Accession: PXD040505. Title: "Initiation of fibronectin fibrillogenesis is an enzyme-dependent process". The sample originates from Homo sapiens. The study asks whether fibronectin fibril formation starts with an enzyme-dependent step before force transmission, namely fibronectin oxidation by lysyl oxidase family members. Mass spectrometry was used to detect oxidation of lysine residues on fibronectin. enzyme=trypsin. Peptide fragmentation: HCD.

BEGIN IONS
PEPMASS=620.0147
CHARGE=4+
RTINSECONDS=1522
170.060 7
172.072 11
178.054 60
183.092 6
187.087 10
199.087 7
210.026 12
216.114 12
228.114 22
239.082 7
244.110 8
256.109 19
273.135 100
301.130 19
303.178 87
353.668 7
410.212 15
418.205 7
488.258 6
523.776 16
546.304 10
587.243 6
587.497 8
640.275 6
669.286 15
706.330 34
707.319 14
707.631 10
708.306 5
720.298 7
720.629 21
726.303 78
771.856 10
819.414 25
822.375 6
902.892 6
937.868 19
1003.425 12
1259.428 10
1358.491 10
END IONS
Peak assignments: a(2) = 273.135, y(2) = 303.178, y(19)^3+ = 726.303, y(5) = 706.330, y(6) = 819.414, b(2) = 301.130, y(9)^2+ = 523.776, y(6)^2+ = 410.212, y(17)^3+ = 669.286, y(17)^2+ = 1003.425, int(WG-CO) = 216.114, int(GN) = 172.072, y(13)^2+ = 771.856, y(4) = 546.304, int(WG) = 244.110, y(5)^2+ = 353.668, y(3) = 418.205, y(14)^2+ = 822.375, y(16)^3+ = 640.275, y(8)^2+ = 488.258
Best match: [+57.0215]-GWGNSDC[+57.0215]THDEDAGVIC[+57.0215]KDQR, 0.55; else GWGNSD[+57.0215]C[+57.0215]THDEDAGVIC[+57.0215]KDQR, 0.05
The peaks do not settle the modification site.
Measured neutral mass: 2476.030 Da